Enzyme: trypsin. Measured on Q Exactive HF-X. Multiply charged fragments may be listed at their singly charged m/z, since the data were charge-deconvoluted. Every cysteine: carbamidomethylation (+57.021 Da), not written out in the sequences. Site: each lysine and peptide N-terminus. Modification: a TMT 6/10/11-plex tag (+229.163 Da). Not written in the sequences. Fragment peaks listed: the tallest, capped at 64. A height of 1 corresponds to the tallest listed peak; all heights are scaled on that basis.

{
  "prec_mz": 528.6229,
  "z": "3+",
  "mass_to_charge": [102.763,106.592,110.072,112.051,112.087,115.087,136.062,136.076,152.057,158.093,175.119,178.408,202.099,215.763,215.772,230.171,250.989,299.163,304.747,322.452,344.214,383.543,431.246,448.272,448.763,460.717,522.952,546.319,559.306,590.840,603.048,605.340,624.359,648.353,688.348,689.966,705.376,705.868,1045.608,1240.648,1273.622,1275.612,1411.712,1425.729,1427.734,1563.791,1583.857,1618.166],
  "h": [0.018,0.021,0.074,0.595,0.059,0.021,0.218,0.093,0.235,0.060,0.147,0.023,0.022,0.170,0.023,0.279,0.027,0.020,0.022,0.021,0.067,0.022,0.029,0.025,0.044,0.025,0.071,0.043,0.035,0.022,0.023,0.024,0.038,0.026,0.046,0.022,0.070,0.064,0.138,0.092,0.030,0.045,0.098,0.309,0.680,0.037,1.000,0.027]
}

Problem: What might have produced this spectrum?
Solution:
1) NSQEKYSNR 99%

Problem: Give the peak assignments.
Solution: 112.087: imm(R-NH3) | 136.076: imm(Y) | 158.093: y1-NH3 | 175.119: y1 | 230.171: cleaved tag | 344.214: b1 | 431.246: b2 | 448.763: y5^2 | 522.952: prec-NH3^3 | 559.306: b3 | 648.353: b7^2 | 688.348: b4 | 705.376: b8^2 | 1045.608: b5 | 1240.648: y8 | 1583.857: prec

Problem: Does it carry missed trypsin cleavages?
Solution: n = 1; after K5.

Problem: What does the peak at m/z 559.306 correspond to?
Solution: The peak at m/z 559.306 belongs to b3, i.e. the first 3 residues (NSQ), charge 1+.

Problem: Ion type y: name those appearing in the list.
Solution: y1, y5 and y8.

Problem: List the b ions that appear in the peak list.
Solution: b1, b2, b3, b4, b5, b7 and b8.